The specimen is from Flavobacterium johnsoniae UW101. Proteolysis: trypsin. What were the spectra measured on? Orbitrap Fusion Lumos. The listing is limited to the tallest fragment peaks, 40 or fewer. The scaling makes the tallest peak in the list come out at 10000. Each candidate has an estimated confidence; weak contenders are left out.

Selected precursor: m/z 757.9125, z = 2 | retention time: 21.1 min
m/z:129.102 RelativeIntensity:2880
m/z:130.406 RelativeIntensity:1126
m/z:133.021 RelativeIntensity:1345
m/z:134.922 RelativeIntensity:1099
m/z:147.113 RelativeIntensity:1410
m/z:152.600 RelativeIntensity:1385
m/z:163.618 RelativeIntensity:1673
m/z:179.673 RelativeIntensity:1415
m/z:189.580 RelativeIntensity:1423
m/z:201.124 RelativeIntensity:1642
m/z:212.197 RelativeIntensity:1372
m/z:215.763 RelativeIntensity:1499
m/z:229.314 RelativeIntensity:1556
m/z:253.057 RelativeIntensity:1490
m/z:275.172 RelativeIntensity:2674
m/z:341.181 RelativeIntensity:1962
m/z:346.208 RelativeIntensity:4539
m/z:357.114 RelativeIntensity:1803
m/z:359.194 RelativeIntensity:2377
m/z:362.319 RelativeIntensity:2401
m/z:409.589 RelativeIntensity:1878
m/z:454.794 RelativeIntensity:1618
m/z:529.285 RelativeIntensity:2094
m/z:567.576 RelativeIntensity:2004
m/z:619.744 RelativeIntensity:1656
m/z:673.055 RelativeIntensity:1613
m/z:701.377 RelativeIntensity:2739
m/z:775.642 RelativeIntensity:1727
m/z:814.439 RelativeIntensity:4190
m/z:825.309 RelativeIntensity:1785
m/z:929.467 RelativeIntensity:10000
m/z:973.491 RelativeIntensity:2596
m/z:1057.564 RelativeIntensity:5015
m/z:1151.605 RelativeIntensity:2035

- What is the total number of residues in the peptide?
  16 residues.

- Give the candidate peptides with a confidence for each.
  ISGTVKN(deam)GTNPVAGAK (99%)

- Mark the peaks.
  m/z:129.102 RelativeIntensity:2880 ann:y1-H2O
m/z:130.406 RelativeIntensity:1126 ann:?
m/z:133.021 RelativeIntensity:1345 ann:?
m/z:134.922 RelativeIntensity:1099 ann:?
m/z:147.113 RelativeIntensity:1410 ann:y1
m/z:152.600 RelativeIntensity:1385 ann:?
m/z:163.618 RelativeIntensity:1673 ann:?
m/z:179.673 RelativeIntensity:1415 ann:?
m/z:189.580 RelativeIntensity:1423 ann:?
m/z:201.124 RelativeIntensity:1642 ann:b2
m/z:212.197 RelativeIntensity:1372 ann:?
m/z:215.763 RelativeIntensity:1499 ann:?
m/z:229.314 RelativeIntensity:1556 ann:?
m/z:253.057 RelativeIntensity:1490 ann:?
m/z:275.172 RelativeIntensity:2674 ann:y3
m/z:341.181 RelativeIntensity:1962 ann:b4-H2O
m/z:346.208 RelativeIntensity:4539 ann:y4
m/z:357.114 RelativeIntensity:1803 ann:?
m/z:359.194 RelativeIntensity:2377 ann:b4
m/z:362.319 RelativeIntensity:2401 ann:?
m/z:409.589 RelativeIntensity:1878 ann:?
m/z:454.794 RelativeIntensity:1618 ann:?
m/z:529.285 RelativeIntensity:2094 ann:y11^2+
m/z:567.576 RelativeIntensity:2004 ann:?
m/z:619.744 RelativeIntensity:1656 ann:?
m/z:673.055 RelativeIntensity:1613 ann:?
m/z:701.377 RelativeIntensity:2739 ann:b7
m/z:775.642 RelativeIntensity:1727 ann:?
m/z:814.439 RelativeIntensity:4190 ann:y9
m/z:825.309 RelativeIntensity:1785 ann:?
m/z:929.467 RelativeIntensity:10000 ann:y10
m/z:973.491 RelativeIntensity:2596 ann:b10
m/z:1057.564 RelativeIntensity:5015 ann:y11
m/z:1151.605 RelativeIntensity:2035 ann:b12-H2O

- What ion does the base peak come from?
  It is y10 at m/z 929.467: the last 10 residues (NGTNPVAGAK), charge 1+.

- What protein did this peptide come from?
  Chitinase ChiA (chiA, A5FB63), residues 728 to 743.